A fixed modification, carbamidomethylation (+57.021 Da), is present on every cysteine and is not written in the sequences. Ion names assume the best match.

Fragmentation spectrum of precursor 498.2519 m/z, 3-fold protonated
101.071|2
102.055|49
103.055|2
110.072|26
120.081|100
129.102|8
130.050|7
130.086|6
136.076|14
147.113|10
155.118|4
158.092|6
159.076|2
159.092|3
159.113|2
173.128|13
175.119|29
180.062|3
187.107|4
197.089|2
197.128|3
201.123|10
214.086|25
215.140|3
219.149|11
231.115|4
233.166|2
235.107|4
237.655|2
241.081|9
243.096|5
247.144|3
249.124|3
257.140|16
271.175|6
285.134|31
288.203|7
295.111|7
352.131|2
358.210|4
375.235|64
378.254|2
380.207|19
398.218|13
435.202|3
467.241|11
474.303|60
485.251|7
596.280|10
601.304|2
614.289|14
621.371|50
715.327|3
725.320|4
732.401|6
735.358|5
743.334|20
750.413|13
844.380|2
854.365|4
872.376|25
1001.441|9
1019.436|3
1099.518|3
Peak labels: 175.119 = y1 +R, 288.203 = y2 +L, 375.235 = y3 +S, 474.303 = y4 +V, 237.655 = y4²⁺, 621.371 = y5 +F, 750.413 = y6 +E, 285.134 = b2 +HF, 398.218 = b3 +L, 485.251 = b4 +S, 614.289 = b5 +E, 743.334 = b6 +E, 872.376 = b7 +E, 1019.436 = b8 +F, 158.092 = y1-NH3, 271.175 = y2-NH3, 358.210 = y3-NH3, 732.401 = y6-H2O, 380.207 = b3-H2O, 467.241 = b4-H2O, 596.280 = b5-H2O, 725.320 = b6-H2O, 854.365 = b7-H2O, 1001.441 = b8-H2O, 257.140 = a2, 844.380 = a7, 159.113 = int. VS-CO, 173.128 = int. LS-CO, 187.107 = int. VS, 201.123 = int. LS, 219.149 = int. FV-CO, 247.144 = int. FV, 102.055 = Imm-E, 110.072 = Imm-H, 120.081 = Imm-F
Peptide call: HFLSEEEFVSLR
Conf.: 99%
Mods: none
Elemental formula: C68H101N17O21
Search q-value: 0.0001
Protein match: Pre-mRNA-processing factor 39 (prpf39, Q1JPZ7)
Protein's organism: Danio rerio

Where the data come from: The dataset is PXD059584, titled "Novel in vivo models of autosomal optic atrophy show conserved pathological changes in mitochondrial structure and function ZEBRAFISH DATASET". Sample organism: Danio rerio. Sample conditions: material: larval heads. The peptides come from proteins digested with trypsin. For these measurements the instrument was Q Exactive. Charge deconvolution was applied to those fragments whose charge was readable.